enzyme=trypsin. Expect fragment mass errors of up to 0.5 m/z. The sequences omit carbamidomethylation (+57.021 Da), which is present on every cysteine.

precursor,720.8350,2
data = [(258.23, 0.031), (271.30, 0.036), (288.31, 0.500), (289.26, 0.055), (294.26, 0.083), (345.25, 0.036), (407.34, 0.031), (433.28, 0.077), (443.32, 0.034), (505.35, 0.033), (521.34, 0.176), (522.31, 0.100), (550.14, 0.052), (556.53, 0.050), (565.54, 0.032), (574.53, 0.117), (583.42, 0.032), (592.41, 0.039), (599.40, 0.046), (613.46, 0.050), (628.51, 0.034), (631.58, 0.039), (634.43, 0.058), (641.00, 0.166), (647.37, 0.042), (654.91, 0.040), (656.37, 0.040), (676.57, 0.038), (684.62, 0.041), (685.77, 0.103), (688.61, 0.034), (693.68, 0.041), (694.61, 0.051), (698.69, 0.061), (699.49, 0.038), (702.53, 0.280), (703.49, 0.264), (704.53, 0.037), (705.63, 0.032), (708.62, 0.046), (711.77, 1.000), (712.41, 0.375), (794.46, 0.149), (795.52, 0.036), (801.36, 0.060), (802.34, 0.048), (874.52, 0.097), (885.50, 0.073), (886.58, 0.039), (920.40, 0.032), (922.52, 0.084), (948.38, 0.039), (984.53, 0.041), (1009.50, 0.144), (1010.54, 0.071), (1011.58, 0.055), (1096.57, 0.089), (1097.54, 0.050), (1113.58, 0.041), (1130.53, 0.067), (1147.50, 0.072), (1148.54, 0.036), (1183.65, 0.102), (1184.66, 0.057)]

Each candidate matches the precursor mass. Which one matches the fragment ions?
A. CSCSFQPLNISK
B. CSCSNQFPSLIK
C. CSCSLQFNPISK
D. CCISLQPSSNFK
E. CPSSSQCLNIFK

Option E, CPSSSQCLNIFK.

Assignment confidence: very strong
Assignments: prec-H2O++ = 711.77, y4 = 521.34, y11++ = 641.00, y6 = 794.46, y8 = 1009.50, y10 = 1183.65, y9 = 1096.57, y7 = 922.52, y2 = 294.26, b10 = 1147.50, y8 isotope = 1010.54, b10-NH3 = 1130.53, y5 = 634.43, y10 isotope = 1184.66, y9 isotope = 1097.54, b6 = 647.37, y10++ = 592.41, b10 isotope = 1148.54, y6 isotope = 795.52, b3 = 345.25, y8++ = 505.35, b8 = 920.40, b2 = 258.23, y3 = 407.34